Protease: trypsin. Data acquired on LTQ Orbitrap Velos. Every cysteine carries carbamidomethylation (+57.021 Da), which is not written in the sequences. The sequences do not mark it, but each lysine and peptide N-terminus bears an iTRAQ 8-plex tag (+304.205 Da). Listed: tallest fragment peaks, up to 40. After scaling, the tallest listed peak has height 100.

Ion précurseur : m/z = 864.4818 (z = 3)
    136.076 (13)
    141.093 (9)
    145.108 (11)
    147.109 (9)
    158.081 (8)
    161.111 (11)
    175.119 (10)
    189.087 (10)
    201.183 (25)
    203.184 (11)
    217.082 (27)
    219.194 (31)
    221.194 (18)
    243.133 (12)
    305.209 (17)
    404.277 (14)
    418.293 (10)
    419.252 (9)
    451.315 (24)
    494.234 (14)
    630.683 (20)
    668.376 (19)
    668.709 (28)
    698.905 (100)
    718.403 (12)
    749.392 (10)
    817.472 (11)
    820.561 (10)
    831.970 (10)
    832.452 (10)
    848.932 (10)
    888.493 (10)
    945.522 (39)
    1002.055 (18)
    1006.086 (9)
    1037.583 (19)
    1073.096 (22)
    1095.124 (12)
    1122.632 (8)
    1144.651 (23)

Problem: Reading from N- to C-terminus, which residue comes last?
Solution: L/I = leucine or isoleucine.

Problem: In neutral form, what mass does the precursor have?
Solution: Applying (m/z − 1.00728) × 3 yields 2590.424 Da.

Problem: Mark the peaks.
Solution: b1 = 419.252 | b4 = 718.403 | b5 = 817.472 | b7^2 = 698.905 | b11^2 = 888.493 | b12^2 = 945.522 | b13^2 = 1002.055 | b14^2 = 1037.583 | b15^2 = 1073.096 | b16^2 = 1122.632 | y2-H2O = 243.133 | int(PPANN) = 494.234 | intact tag = 305.209

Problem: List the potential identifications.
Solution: NIADVM(+15.99)KPPANNLAAVSEI (prob. 99%)

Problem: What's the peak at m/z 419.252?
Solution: For m/z 419.252, the assignment is b1: the first residue (N), charge 1+.